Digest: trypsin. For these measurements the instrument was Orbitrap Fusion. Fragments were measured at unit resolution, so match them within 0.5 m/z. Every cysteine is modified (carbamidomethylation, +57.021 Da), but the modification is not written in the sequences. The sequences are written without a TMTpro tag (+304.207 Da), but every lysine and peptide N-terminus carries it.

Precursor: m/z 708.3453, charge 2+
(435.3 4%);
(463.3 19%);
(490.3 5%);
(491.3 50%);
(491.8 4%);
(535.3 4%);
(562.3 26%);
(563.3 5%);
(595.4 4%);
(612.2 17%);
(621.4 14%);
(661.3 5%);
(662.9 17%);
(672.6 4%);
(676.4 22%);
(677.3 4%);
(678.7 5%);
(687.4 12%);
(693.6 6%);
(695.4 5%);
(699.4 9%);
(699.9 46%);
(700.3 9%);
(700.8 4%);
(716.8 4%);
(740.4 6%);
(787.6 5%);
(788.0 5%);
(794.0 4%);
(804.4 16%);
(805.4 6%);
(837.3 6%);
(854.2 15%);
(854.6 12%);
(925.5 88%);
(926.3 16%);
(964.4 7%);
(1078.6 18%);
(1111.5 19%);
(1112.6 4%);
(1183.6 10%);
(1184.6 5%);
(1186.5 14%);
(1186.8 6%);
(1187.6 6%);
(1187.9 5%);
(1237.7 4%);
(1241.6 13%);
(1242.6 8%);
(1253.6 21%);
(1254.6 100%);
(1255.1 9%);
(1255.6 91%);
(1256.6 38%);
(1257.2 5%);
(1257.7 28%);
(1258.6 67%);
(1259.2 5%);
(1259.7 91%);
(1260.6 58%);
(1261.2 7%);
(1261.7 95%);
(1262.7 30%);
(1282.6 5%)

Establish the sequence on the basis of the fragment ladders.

The neutral mass is 1414.676 Da for the 2+ precursor at m/z 708.3453.

y ladder as read from the C-terminus, with water plus a proton (19.018) as the base:
y ion 612.2: +593.2 = a stretch of undetermined residues
y ion 740.4: +128.2 = Q
y ion 854.2: +113.8 = N
y ion 925.5: +71.3 = A
Remaining mass between the last y ion and MH+: 490.2 = W with the terminal +304.21

The b series is read from the N-terminus and starts from a proton (1.007):
b1 491.3: +490.3 = W with the terminal +304.21
b2 562.3: +71.0 = A
b3 676.4: +114.1 = N
b4 804.4: +128.0 = Q
b5 964.4: +160.0 = C(+57.02)
b6 1078.6: +114.2 = N
b7 1241.6: +163.0 = Y
The gap from the last b ion to the whole peptide (MH+, less water) is 156.1, which corresponds to R

The match is WANQCNYR (calculated mass 1414.674 Da).

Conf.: secure
Annotation:
925.5 → y7
491.3 → b1
562.3 → b2
676.4 → b3
463.3 → a1
1078.6 → b6
612.2 → y4
804.4 → b4
926.3 → y7 isotope
854.2 → y6
1241.6 → b7
699.4 → precursor-H2O 2+
1242.6 → b7 isotope
964.4 → b5
740.4 → y5
837.3 → y6-NH3
805.4 → b4 isotope
563.3 → b2 isotope
677.3 → b3 isotope
435.3 → y3-NH3